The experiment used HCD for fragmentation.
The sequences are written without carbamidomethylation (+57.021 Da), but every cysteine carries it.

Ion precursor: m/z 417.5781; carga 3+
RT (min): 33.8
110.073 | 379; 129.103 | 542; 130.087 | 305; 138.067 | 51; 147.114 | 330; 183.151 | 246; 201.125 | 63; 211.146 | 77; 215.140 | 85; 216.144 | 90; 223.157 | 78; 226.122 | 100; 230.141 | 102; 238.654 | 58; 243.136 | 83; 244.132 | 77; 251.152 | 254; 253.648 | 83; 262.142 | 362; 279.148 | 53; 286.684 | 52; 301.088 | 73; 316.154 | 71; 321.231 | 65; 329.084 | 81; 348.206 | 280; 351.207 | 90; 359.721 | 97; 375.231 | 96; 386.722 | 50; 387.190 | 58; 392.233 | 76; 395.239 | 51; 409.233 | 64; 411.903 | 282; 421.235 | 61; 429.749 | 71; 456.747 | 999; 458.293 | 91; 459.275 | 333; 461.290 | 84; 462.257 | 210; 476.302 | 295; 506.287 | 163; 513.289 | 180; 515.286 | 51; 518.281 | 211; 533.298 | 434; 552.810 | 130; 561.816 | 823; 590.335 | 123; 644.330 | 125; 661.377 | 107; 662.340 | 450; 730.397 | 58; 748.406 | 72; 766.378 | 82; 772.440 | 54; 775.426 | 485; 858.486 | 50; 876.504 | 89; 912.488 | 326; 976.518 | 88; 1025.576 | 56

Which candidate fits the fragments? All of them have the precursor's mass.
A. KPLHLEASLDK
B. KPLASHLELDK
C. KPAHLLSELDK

A; KPLHLEASLDK.

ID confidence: 0.99
Fragment matches: [(147.114, "y1"), (262.142, "y2"), (375.231, "y3"), (462.257, "y4"), (533.298, "y5"), (662.340, "y6"), (775.426, "y7"), (912.488, "y8"), (456.747, "y8^2"), (1025.576, "y9"), (513.289, "y9^2"), (561.816, "y10^2"), (476.302, "b4"), (238.654, "b4^2"), (359.721, "b6^2"), (395.239, "b7^2"), (876.504, "b8"), (552.810, "b10^2"), (129.103, "y1-H2O"), (130.087, "y1-NH3"), (244.132, "y2-H2O"), (515.286, "y5-H2O"), (644.330, "y6-H2O"), (321.231, "b3-H2O"), (458.293, "b4-H2O"), (459.275, "b4-NH3"), (230.141, "b4-NH3^2"), (286.684, "b5-NH3^2"), (351.207, "b6-NH3^2"), (772.440, "b7-NH3"), (386.722, "b7-NH3^2"), (858.486, "b8-H2O"), (429.749, "b8-H2O^2"), (411.903, "precursor-NH3^3"), (183.151, "internal PL-CO"), (201.125, "internal SL"), (211.146, "internal PL"), (215.140, "internal LE-CO"), (223.157, "internal LH-CO"), (243.136, "internal LE"), (251.152, "internal LH"), (316.154, "internal SLD"), (348.206, "internal PLH"), (387.190, "internal ASLD"), (461.290, "internal PLHL"), (590.335, "internal PLHLE"), (661.377, "internal PLHLEA"), (110.073, "Imm-H")]